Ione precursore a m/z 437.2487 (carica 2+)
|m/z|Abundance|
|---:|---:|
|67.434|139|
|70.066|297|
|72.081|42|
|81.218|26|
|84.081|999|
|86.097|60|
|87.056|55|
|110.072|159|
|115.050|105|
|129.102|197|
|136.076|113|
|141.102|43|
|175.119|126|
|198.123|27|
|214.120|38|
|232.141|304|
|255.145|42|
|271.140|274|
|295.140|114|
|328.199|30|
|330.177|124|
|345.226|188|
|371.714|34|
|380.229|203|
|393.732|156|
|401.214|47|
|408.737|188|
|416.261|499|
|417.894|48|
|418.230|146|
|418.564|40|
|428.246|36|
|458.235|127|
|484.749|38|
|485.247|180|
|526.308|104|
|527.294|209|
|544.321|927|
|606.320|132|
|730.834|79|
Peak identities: y1 = 175.119 | y2 = 232.141 | y3 = 345.226 | y4 = 416.261 | y5 = 544.321 | y6^2 = 393.732 | b2 = 330.177 | b3 = 458.235 | y3-17 = 328.199 | y5-17 = 527.294 | precursor-18^2 = 428.246 | immonium L/I = 86.097
Best match: SK(+114.04)QALGR (confident)
Molecular formula: C35H64N14O12
Calculated mass: 872.4828 Da
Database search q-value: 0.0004
Protein's organism: Mus musculus

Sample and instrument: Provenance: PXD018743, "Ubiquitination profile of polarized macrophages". This one is from Mus musculus. Digestion enzyme: trypsin. Instrument and fragmentation method: Q Exactive, HCD.